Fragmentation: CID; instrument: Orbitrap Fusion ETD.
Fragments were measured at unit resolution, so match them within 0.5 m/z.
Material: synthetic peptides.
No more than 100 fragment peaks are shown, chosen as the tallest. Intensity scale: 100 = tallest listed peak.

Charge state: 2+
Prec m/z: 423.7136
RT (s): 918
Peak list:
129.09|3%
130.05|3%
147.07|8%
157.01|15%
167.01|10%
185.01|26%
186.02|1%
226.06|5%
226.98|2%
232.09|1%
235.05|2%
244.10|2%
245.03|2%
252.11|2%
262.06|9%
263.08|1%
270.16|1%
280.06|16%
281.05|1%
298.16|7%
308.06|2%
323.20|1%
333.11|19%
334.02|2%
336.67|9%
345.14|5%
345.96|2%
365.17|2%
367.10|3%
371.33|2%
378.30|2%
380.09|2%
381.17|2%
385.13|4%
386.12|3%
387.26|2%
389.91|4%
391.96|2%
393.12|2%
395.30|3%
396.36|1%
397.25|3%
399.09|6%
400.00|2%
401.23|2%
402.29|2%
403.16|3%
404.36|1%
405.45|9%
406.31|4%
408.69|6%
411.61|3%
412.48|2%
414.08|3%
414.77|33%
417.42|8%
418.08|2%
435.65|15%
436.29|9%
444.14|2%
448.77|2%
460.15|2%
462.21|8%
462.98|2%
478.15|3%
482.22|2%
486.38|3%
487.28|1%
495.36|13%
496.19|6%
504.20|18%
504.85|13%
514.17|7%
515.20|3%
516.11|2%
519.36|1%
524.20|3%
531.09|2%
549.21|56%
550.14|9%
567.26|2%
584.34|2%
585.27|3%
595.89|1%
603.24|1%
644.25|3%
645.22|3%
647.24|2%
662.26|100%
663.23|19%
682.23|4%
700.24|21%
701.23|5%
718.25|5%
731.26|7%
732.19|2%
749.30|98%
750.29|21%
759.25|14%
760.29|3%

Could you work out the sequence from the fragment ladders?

With a charge of 2+, the precursor at m/z 423.7136 amounts to 845.413 Da as a neutral molecule.

The y series goes from the C-terminus, and its starting value is water plus a proton (19.018):
y1 147.07: +128.05 = K/Q
y2 262.06: +114.99 = D
y3 333.11: +71.05 = A
y4 462.21: +129.10 = E
y5 549.21: +87.00 = S
y6 662.26: +113.05 = L/I
y7 749.30: +87.04 = S
Taking the last y ion from MH+ leaves 97.12 = P

b series, read from the N-terminus, beginning at a proton (1.007):
b2 185.01: +184.00 = a gap that could be A + L/I, or P + S
b3 298.16: +113.15 = L/I
b4 385.13: +86.97 = S
b5 514.17: +129.04 = E
b6 585.27: +71.10 = A
b7 700.24: +114.97 = D
Last b -> MH+ - H2O (whole peptide): 128.17 = K/Q

The assignment is PSLSEADK, and calculation gives its mass as 845.413 Da. The steps do not tell L from I or K from Q, so the letters chosen there are not shown by the ladders.

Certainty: confident, 99%
Identified fragments: y6 (662.26); y7 (749.30); y5 (549.21); precursor-H2O(2+) (414.77); b2 (185.01); y7 isotope (750.29); b7 (700.24); y3 (333.11); y6 isotope (663.23); b3-H2O (280.06); a2 (157.01); b2-H2O (167.01); y5 isotope (550.14); y2 (262.06); y4 (462.21); y1 (147.07); b5 (514.17); y7-H2O (731.26); b3 (298.16); b7 isotope (701.23); b4 (385.13); b7-H2O (682.23); y1-NH3 (130.05); b6 (585.27); y6-NH3 (645.22); b4-H2O (367.10); b5 isotope (515.20); y1-H2O (129.09); y6-H2O (644.25); b6-H2O (567.26); y7-H2O isotope (732.19)